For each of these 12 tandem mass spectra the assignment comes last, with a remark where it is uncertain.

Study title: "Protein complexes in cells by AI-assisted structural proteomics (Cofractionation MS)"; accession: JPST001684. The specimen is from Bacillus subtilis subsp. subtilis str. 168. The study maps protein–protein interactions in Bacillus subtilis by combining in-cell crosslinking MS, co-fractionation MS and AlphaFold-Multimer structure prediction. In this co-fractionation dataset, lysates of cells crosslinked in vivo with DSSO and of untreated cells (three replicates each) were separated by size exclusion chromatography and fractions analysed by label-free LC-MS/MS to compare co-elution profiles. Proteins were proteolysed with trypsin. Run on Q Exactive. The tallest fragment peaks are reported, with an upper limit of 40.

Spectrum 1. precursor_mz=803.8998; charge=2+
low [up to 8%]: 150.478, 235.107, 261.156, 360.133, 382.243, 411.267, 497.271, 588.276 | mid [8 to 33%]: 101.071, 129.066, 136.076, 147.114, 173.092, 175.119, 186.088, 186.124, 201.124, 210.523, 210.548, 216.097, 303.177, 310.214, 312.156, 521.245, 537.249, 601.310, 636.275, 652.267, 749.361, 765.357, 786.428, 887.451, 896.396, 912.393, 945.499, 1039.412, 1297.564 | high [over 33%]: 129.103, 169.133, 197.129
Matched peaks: 175.119 (y1); 303.177 (y2); 521.245 (y4); 636.275 (y5); 749.361 (y6); 896.396 (y7); 1297.564 (y11); 197.129 (b2); 310.214 (b3); 411.267 (b4); 169.133 (a2); 101.071 (imm(Q))
Sequences that fit:
- PVITATQM[+15.9949]LDSMQR 75%
- PVITATQMLDSM[+15.9949]QR 25%
Protein: Pyruvate kinase (pyk, P80885); Organism: Bacillus subtilis

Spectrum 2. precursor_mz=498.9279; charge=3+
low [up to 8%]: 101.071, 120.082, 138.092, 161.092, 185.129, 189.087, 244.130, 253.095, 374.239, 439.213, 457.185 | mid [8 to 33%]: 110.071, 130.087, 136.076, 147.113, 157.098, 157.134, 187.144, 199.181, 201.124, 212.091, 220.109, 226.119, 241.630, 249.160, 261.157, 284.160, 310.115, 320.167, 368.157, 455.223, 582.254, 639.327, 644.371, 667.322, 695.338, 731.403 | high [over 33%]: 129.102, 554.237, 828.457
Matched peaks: 147.113 (y1); 261.157 (y2); 374.239 (y3); 644.371 (y6); 731.403 (y7); 828.457 (y8); 439.213 (b4); 220.109 (b4^2); 554.237 (b5); 667.322 (b6); 129.102 (y1-H2O); 130.087 (y1-NH3); 244.130 (y2-NH3); 639.327 (a6); 157.134 (int. AL-CO); 185.129 (int. AL); 253.095 (int. HD); 310.115 (int. GHD); 455.223 (int. PSAQA); 457.185 (int. FGHD); 101.071 (imm(Q)); 110.071 (imm(H)); 120.082 (imm(F))
Sequences that fit:
- PFGHDLPSAQALNK 99%
PTMs: none; Formula: C67H103N19O20; Calculated mass: 1493.7627 Da; Protein: Glucose-6-phosphate 1-dehydrogenase (zwf, P54547); Organism: Bacillus subtilis; Order not fixed by the main ion series: P1-H4, A9-A11

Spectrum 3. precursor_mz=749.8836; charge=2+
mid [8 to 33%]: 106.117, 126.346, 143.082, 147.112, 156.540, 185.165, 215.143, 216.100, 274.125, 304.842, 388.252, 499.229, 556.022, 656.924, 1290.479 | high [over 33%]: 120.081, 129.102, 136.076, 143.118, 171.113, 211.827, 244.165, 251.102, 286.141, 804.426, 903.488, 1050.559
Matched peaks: 147.112 (y1); 388.252 (y4); 804.426 (y7); 903.488 (y8); 1050.559 (y9); 171.113 (b2); 286.141 (b3); 129.102 (y1-H2O); 143.118 (a2); 120.081 (imm(F)); 136.076 (imm(Y))
Sequences that fit:
- GLDYFVC[+71.0371]VE[+14.0157]GALK 40%

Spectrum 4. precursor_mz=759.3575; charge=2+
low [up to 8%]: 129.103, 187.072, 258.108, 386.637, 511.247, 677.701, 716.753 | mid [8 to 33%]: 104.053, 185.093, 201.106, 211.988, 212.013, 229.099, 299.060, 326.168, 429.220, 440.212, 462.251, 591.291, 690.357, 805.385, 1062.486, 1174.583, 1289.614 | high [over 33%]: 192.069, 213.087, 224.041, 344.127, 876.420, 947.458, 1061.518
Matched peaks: 462.251 (y4); 591.291 (y5); 690.357 (y6); 805.385 (y7); 876.420 (y8); 947.458 (y9); 1174.583 (y11); 1289.614 (y12); 229.099 (b2); 344.127 (b3); 201.106 (a2); 185.093 (int. PD-CO); 187.072 (int. AD); 213.087 (int. PD); 258.108 (int. AAD); 326.168 (int. PDL); 440.212 (int. PDLN); 511.247 (int. PDLNA); 104.053 (imm(M))
Sequences that fit:
- MPDLNAADVEAAMR[+14.0157] 55%
- MPDLNAADVE[+14.0157]AAMR 30%
Protein: Large ribosomal subunit protein uL11 (rplK, Q06796); Organism: Bacillus subtilis

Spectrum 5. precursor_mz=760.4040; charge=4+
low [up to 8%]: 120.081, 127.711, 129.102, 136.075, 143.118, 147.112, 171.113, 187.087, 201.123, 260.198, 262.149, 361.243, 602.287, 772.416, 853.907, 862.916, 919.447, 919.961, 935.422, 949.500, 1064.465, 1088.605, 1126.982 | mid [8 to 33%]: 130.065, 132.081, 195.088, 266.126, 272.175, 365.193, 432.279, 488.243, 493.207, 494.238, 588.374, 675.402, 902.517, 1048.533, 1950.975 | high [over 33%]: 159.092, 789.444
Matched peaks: 147.112 (y1); 260.198 (y2); 361.243 (y3); 432.279 (y4); 588.374 (y6); 675.402 (y7); 789.444 (y8); 902.517 (y9); 1088.605 (y10); 195.088 (b2); 266.126 (b3); 365.193 (b4); 494.238 (b5); 1048.533 (b11); 862.916 (b17^2); 919.447 (b18^2); 1950.975 (b19); 129.102 (y1-H2O); 772.416 (y8-NH3); 853.907 (b17-H2O^2); 143.118 (int. AV-CO); 171.113 (int. AV); 201.123 (int. SL); 159.092 (imm(W))
Sequences that fit:
- GHAVEPSASLVPHE[+14.0157]DPSLLWINSGVATLK 50%
- GHAVEPSASLVPHED[+14.0157]PSLLWINSGVATLK 35%
Protein: Alanine--tRNA ligase (alaS, O34526); Organism: Bacillus subtilis

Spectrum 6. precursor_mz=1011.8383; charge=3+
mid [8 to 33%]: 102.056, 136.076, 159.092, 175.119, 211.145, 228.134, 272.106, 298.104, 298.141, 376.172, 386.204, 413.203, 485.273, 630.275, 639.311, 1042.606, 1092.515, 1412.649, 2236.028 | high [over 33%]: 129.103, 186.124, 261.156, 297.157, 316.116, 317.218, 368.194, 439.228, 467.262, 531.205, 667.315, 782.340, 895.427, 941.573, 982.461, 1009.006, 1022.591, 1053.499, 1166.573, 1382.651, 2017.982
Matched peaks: 175.119 (y1); 439.228 (y3); 667.315 (y5); 782.340 (y6); 895.427 (y7); 982.461 (y8); 1053.499 (y9); 1166.573 (y10); 1382.651 (y12); 386.204 (b5); 485.273 (b6); 1022.591 (b11); 639.311 (y11-H2O^2); 297.157 (b4-H2O); 368.194 (b5-H2O); 467.262 (b6-H2O); 211.145 (int. PL); 228.134 (int. QV); 272.106 (int. PC[+71.0371]); 531.205 (int. PC[+71.0371]MQ); 630.275 (int. PC[+71.0371]MQV); 102.056 (imm(E)); 136.076 (imm(Y))
Sequences that fit:
- SVAGAVVDPLLPC[+71.0371]MQVSELASLN[+0.9840]NNTYR 85%
Protein: NAD kinase 2 (nadK2, O34934); Organism: Bacillus subtilis

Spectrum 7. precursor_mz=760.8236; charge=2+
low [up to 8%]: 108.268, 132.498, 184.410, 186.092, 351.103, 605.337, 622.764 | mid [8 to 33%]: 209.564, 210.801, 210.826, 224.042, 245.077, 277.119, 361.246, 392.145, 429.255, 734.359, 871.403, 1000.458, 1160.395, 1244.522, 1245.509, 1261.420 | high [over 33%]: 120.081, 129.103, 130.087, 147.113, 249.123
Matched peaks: no assignments
Sequences that fit: not identified

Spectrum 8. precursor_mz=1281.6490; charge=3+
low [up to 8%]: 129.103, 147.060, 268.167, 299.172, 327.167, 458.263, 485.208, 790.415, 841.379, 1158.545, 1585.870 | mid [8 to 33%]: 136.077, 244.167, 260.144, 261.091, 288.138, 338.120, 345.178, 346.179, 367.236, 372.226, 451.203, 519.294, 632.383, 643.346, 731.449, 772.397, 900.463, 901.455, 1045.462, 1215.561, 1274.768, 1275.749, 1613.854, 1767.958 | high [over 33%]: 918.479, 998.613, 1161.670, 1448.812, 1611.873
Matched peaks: 244.167 (y2); 372.226 (y4); 519.294 (y5); 632.383 (y6); 731.449 (y7); 998.613 (y10); 1161.670 (y11); 1274.768 (y12); 1448.812 (y13); 1611.873 (y14); 1767.958 (y16); 345.178 (b4); 458.263 (b5); 643.346 (b7); 790.415 (b8); 918.479 (b9); 129.103 (y1-H2O); 327.167 (b4-H2O); 772.397 (b8-H2O); 900.463 (b9-H2O); 901.455 (b9-NH3); 260.144 (int. C[+71.0371]I-CO); 268.167 (int. PAV); 288.138 (int. C[+71.0371]I); 299.172 (int. LNA); 338.120 (int. YC[+71.0371]); 367.236 (int. PAVV); 451.203 (int. YC[+71.0371]I); 136.077 (imm(Y))
Sequences that fit:
- SGTVLNAFQPELSN[+0.9840]GSLMDIGVYC[+71.0371]IYPAVVLFGAPK 85%
Protein: scyllo-inositol 2-dehydrogenase (NADP(+)) IolU (iolU, O05265); Organism: Bacillus subtilis

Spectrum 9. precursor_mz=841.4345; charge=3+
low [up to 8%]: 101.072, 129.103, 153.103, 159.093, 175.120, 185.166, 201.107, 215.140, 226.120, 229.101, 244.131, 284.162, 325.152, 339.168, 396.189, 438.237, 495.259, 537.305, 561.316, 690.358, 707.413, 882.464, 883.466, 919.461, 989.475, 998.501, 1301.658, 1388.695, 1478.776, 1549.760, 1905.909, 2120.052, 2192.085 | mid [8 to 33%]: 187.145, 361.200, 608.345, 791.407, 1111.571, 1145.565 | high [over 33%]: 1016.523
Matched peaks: 175.120 (y1); 361.200 (y2); 561.316 (y4); 690.358 (y5); 791.407 (y6); 919.461 (y7); 1016.523 (y8); 1145.565 (y9); 1301.658 (y11); 1388.695 (y12); 438.237 (b5); 537.305 (b6); 608.345 (b7); 707.413 (b8); 998.501 (y8-H2O); 185.166 (a2); 226.120 (int. PQ); 244.131 (int. SGV); 325.152 (int. D[-18.0106]GAV); 339.168 (int. LD[-18.0106]GA); 101.072 (imm(Q)); 159.093 (imm(W))
Sequences that fit:
- VLD[-18.0106]GAVAVLDAQSGVEPQTETVWR 80%

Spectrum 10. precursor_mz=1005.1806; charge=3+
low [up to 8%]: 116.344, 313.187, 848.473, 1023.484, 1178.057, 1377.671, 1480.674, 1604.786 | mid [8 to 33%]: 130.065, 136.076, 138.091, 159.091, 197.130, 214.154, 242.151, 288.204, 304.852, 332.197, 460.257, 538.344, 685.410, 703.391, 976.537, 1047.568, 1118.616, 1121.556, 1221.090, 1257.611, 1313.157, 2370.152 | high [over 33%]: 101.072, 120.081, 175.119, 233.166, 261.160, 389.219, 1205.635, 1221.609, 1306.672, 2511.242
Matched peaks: 175.119 (y1); 288.204 (y2); 538.344 (y4); 685.410 (y5); 848.473 (y6); 976.537 (y7); 1047.568 (y8); 1118.616 (y9); 1205.635 (y10); 1306.672 (y11); 2370.152 (y20); 1221.090 (y21^2); 1313.157 (y23^2); 261.160 (b2); 389.219 (b3); 1023.484 (b9); 233.166 (a2); 214.154 (int. LQ-CO); 242.151 (int. LQ); 313.187 (int. QLA); 101.072 (imm(Q)); 120.081 (imm(F)); 136.076 (imm(Y)); 159.091 (imm(W))
Sequences that fit:
- FLQLAAENNWTVANLTSAAQYFHILR + a sodium ion in place of a proton (+21.982 Da) (site open) 90%
Protein: 2-oxoglutarate dehydrogenase E1 component (odhA, P23129); Organism: Bacillus subtilis

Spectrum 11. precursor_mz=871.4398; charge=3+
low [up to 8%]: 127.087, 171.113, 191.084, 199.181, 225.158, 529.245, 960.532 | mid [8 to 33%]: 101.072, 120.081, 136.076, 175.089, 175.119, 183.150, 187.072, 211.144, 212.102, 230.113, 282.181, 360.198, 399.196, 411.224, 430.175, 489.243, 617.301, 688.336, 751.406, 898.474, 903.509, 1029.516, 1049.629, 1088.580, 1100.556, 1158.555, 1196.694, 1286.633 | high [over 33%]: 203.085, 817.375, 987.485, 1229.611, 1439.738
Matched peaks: 175.119 (y1); 360.198 (y3); 489.243 (y4); 617.301 (y5); 688.336 (y6); 817.375 (y7); 987.485 (y9); 1229.611 (y11); 1286.633 (y12); 101.072 (imm(Q)); 136.076 (imm(Y))
Sequences that fit:
- ETSVLDYYAGLIGELGIEAQEANR isolated at M+1 90%
PTMs: none; Formula: C114H179N29O41; Calculated mass: 2610.2813 Da; Protein: Flagellar hook-associated protein 1 (flgK, P39810); Organism: Bacillus subtilis; Order not fixed by the main ion series: E1-I12, E14-L15, G16-I17, A22-N23

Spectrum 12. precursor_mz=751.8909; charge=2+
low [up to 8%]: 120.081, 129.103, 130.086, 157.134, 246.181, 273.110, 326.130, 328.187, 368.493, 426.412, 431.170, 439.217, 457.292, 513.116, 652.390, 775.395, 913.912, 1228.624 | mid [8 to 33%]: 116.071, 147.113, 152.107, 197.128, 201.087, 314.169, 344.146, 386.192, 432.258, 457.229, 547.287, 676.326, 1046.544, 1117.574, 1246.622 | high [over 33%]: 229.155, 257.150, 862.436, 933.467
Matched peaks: 147.113 (y1); 246.181 (y2); 432.258 (y3); 547.287 (y4); 676.326 (y5); 775.395 (y6); 862.436 (y7); 933.467 (y8); 1046.544 (y9); 1117.574 (y10); 1246.622 (y11); 257.150 (b2); 386.192 (b3); 457.229 (b4); 129.103 (y1-H2O); 130.086 (y1-NH3); 1228.624 (y11-H2O); 439.217 (b4-H2O); 229.155 (a2); 201.087 (int. EA); 273.110 (int. E[+14.0157]E); 314.169 (int. EAL); 344.146 (int. E[+14.0157]EA)
Sequences that fit:
- LE[+14.0157]EALASVEDWVK 90%
PTMs: methylation on E2; Formula: C68H107N15O23; Calculated mass: 1501.7664 Da; Protein: Alanine--tRNA ligase (alaS, O34526); Organism: Bacillus subtilis; Order not fixed by the main ion series: L1-E2